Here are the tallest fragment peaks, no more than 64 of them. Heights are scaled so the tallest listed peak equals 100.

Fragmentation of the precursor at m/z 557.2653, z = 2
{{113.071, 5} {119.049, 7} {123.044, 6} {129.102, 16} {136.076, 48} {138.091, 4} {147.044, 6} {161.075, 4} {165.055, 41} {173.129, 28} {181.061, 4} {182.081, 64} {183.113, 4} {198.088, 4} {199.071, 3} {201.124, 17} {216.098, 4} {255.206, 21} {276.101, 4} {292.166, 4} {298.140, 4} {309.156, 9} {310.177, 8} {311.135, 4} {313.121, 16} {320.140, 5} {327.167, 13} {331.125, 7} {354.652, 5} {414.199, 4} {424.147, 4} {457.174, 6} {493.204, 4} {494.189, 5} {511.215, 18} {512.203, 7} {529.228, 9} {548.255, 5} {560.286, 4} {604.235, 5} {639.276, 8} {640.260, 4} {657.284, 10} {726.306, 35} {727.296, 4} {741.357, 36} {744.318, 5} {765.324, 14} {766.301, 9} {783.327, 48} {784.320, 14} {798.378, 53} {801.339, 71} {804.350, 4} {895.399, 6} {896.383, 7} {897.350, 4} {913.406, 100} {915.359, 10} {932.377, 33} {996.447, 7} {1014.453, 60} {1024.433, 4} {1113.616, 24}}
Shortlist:
- VTDGPGNYKY	0.99
Elemental formula: C50H72N12O17
Calculated mass: 1112.5138 Da
Precursor mass error: +2.0 ppm
Explained intensity: 46%
Protein match: Attractin (ATRN, O75882)
Location: 145-154
Taxon: Homo sapiens
Measured neutral mass: 1112.516 Da
Assigned peaks:
- 136.08: imm(Y)
- 173.13: a2
- 182.08: y1
- 183.11: b2-H2O
- 201.12: b2
- 292.17: y2-H2O
- 298.14: b3-H2O
- 310.18: y2
- 548.26: precursor-H2O++
- 560.29: int. PGNYK
- 741.36: y6
- 798.38: y7
- 804.35: b8
- 895.40: y8-H2O
- 896.38: y8-NH3
- 913.41: y8
- 996.45: y9-H2O
- 1014.45: y9
Another precursor seems to contribute: QSDPTQSGMY (2+, m/z 557.23): b2 216.10, y2 313.12, b3 331.13, y4 457.17, b5 529.23, b6 657.28, b7 744.32, b8 801.34, b9 932.38

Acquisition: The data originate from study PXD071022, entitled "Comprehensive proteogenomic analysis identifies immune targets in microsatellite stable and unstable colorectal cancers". The sample was taken from Homo sapiens. Sample details: material: primary tumor tissue (large intestine); clinical group: mucinous adenocarcinoma; extract: HLA class I peptides (W6/32 immunoprecipitation). Measurement was carried out with no protease digestion. The peptides were measured on Orbitrap Ascend.